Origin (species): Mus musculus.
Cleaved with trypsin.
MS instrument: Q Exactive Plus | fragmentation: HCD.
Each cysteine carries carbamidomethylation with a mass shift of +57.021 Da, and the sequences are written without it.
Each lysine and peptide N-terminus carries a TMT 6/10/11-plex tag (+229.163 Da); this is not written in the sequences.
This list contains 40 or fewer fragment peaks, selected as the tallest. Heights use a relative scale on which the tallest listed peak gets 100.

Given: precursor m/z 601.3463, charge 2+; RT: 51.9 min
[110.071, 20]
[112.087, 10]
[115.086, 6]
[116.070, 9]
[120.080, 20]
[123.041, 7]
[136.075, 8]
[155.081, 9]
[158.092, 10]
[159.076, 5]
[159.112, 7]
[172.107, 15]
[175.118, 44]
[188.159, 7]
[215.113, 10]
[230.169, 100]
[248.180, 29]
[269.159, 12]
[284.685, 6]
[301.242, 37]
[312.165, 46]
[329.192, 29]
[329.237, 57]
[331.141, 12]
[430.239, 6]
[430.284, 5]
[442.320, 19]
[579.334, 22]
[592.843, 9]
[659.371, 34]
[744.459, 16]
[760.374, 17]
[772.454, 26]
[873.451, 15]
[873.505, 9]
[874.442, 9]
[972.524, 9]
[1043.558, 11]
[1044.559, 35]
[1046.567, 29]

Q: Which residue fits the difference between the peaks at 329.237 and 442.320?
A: The gap comes to 113.083. The residue that fits is leucine or isoleucine (L/I), residue mass 113.084.

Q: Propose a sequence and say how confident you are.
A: VICGLTPGR (prob. 99%)

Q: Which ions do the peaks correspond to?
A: imm. R-17 at 112.087, internal-PG at 155.081, y1-17 at 158.092, y1 at 175.118, y2-17 at 215.113, tag ion at 230.169, a1 at 301.242, y3-17 at 312.165, y3 at 329.192, b1 at 329.237, internal-ICG at 331.141, y4 at 430.239, b2 at 442.320, b4 at 659.371, a5 at 744.459, y7 at 760.374, b5 at 772.454, y8 at 873.451, b6 at 873.505

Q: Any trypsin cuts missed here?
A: No site was missed.

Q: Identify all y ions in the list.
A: y1, y3, y4, y7 and y8.

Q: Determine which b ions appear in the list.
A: b1, b2, b4, b5 and b6.

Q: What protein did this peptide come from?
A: Kinesin-like protein KIF23 (Kif23, E9Q5G3), residues 445 to 453.